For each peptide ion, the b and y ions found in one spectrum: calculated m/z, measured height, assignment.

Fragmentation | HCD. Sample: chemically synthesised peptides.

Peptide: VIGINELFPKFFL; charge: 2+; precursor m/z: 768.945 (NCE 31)
132.102 6 y1
213.160 51 b2
270.181 85 b3
279.170 19 y2
383.265 5 b4
426.239 6 y3
497.308 2 b5
554.334 12 y4
626.351 7 b6
629.863 1 b11²⁺
651.386 100 y5
739.435 3 b7
798.455 27 y6
886.503 3 b8
911.539 6 y7
1040.582 4 y8
1154.625 12 y9
1258.719 2 b11
1267.708 1 y10
1324.730 12 y11
1437.814 1 y12

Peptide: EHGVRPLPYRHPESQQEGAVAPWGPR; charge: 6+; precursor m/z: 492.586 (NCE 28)
165.100 2 y3²⁺
175.119 8 y1
212.103 3 b4²⁺
258.140 2 y4²⁺
267.109 5 b2
272.172 10 y2
306.666 83 y5²⁺
329.193 53 y3
342.185 10 y6²⁺
448.242 2 b11³⁺
455.748 2 y9²⁺
515.273 51 y4
523.608 7 b13³⁺
552.618 10 b14³⁺
584.299 4 y11²⁺
595.304 29 b15³⁺
603.331 5 b10²⁺
612.325 100 y5
637.991 22 b16³⁺
671.860 5 b11²⁺
681.005 12 b17³⁺
683.362 28 y6
689.005 9 y18³⁺
700.012 61 b18³⁺
723.691 23 b19³⁺
780.393 4 b21³⁺
782.431 5 y7
784.908 7 b13²⁺
892.453 8 b15²⁺
1049.514 5 b18²⁺
1085.033 4 b19²⁺

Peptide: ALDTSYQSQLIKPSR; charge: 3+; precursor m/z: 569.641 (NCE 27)
175.119 5 y1
185.128 23 b2
300.155 10 b3
359.204 11 y3
464.782 5 y8²⁺
487.299 14 y4
528.812 6 y9²⁺
610.343 18 y10²⁺
653.859 22 y11²⁺
704.383 28 y12²⁺
761.897 100 y13²⁺
928.557 5 y8

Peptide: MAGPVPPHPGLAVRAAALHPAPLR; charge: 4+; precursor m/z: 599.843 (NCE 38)
175.119 17 y1
203.085 13 b2
260.106 9 b3
277.176 14 y5²⁺
345.706 3 y6²⁺
357.159 3 b4
385.256 16 y3
437.767 6 y8²⁺
456.228 3 b5
456.293 5 y4
508.804 1 y10²⁺
537.326 16 y16³⁺
553.346 45 y5
583.013 21 y17³⁺
615.364 8 y18³⁺
647.715 74 y19³⁺
690.405 3 y6
728.449 1 y14²⁺
756.960 9 y15²⁺
805.486 100 y16²⁺
874.016 14 y17²⁺
874.526 16 y8
922.542 23 y18²⁺
971.068 32 y19²⁺
1016.600 3 y10

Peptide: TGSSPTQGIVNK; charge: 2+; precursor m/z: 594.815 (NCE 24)
147.113 6 y1
159.076 19 b2
246.108 16 b3
261.156 21 y2
333.140 21 b4
360.224 24 y3
380.222 1 y7²⁺
428.748 45 y8²⁺
430.193 1 b5
472.264 19 y9²⁺
473.308 3 y4
515.780 13 y10²⁺
530.330 16 y5
531.241 3 b6
544.291 6 y11²⁺
658.388 7 y6
659.299 3 b7
716.321 1 b8
759.436 7 y7
829.405 8 b9
856.489 100 y8
928.473 8 b10
943.521 20 y9
1030.553 13 y10
1042.516 3 b11
1087.574 3 y11

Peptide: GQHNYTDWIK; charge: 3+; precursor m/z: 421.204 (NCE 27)
147.113 35 y1
186.087 7 b2
223.642 2 y3²⁺
260.197 36 y2
300.630 6 b5²⁺
323.146 9 b3
331.679 6 y5²⁺
351.154 9 b6²⁺
413.211 3 y6²⁺
437.189 22 b4
446.276 43 y3
538.762 13 y8²⁺
561.303 100 y4
600.253 15 b5
662.351 52 y5
816.327 5 b7
825.414 5 y6

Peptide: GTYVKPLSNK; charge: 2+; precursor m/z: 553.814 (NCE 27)
147.113 20 y1
159.076 13 b2
261.156 11 y2
322.140 44 b3
343.713 5 y6²⁺
348.188 16 y3
421.208 34 b4
474.779 69 y8²⁺
525.303 10 y9²⁺
549.303 4 b5
558.325 100 y5
686.420 84 y6
759.440 9 b7
785.488 50 y7
846.472 6 b8
948.551 29 y8
960.515 12 b9

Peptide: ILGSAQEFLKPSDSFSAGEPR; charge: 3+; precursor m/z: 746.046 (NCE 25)
175.119 2 y1
227.175 33 b2
272.172 11 y2
284.197 5 b3
308.656 1 y6²⁺
371.229 3 b4
442.266 2 b5
458.236 7 y4
529.273 6 y5
570.325 2 b6
575.262 12 y11²⁺
616.305 10 y6
639.310 11 y12²⁺
695.852 4 y13²⁺
699.367 3 b7
737.383 6 b14²⁺
763.373 4 y7
769.386 7 y14²⁺
833.907 7 y15²⁺
846.436 4 b8
850.405 5 y8
889.952 4 b17²⁺
897.936 9 y16²⁺
933.455 9 y17²⁺
959.520 3 b9
976.971 6 y18²⁺
1005.482 100 y19²⁺
1062.024 17 y20²⁺
1087.615 2 b10
1149.517 14 y11
1277.612 2 y12

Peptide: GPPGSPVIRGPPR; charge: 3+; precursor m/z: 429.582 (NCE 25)
155.081 9 b2
175.119 1 y1
252.134 1 b3
272.172 1 y2
291.677 1 y5²⁺
309.156 1 b4
348.219 1 y6²⁺
369.224 1 y3
396.188 1 b5
397.753 1 y7²⁺
426.246 1 y4
431.251 1 b9²⁺
446.280 1 y8²⁺
489.796 1 y9²⁺
493.241 1 b6
518.307 8 y10²⁺
566.833 100 y11²⁺
582.347 1 y5
695.431 1 y6

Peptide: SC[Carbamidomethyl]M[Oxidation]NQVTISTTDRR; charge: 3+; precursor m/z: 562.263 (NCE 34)
166.114 27 y2²⁺
175.119 31 y1
248.070 35 b2
331.220 48 y2
368.191 14 y6²⁺
424.733 5 y7²⁺
475.257 47 y8²⁺
509.148 3 b4
524.791 45 y9²⁺
588.820 38 y10²⁺
637.207 4 b5
645.842 100 y11²⁺
719.359 66 y12²⁺

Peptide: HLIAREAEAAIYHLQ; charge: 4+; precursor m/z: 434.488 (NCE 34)
147.076 43 y1
251.150 60 b2
260.160 15 y2
360.711 9 b6²⁺
364.234 9 b3
396.230 16 b7²⁺
397.219 19 y3
435.271 100 b4
460.751 65 b8²⁺
496.270 49 b9²⁺
531.788 22 b10²⁺
560.283 28 y4
673.367 15 y5
920.495 13 b8
991.532 8 b9

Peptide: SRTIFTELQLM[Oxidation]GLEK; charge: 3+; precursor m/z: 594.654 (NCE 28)
147.113 8 y1
244.140 1 b2
276.155 6 y2
297.152 1 y5²⁺
303.174 1 b5²⁺
345.188 2 b3
353.694 10 y6²⁺
353.698 10 b6²⁺
389.239 1 y3
417.723 4 y7²⁺
418.219 9 b7²⁺
446.261 18 y4
458.272 12 b4
474.265 9 y8²⁺
474.761 10 b8²⁺
538.786 4 y9²⁺
538.790 4 b9²⁺
589.310 3 y10²⁺
593.296 29 y5
595.332 23 b10²⁺
605.341 23 b5
697.361 1 b12²⁺
706.380 68 y6
706.388 68 b6
753.903 1 b13²⁺
818.424 8 b14²⁺
834.439 39 y7
835.431 100 b7
947.523 13 y8
948.515 22 b8
1076.566 15 y9
1076.573 15 b9
1177.613 1 y10
1189.658 1 b10

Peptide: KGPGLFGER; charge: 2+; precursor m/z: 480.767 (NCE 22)
175.119 15 y1
186.124 11 b2
361.183 5 y3
388.208 53 y7²⁺
416.719 15 y8²⁺
453.282 4 b5
508.251 15 y4
600.350 3 b6
621.336 5 y5
678.357 7 y6
775.410 29 y7
786.414 14 b8
832.431 100 y8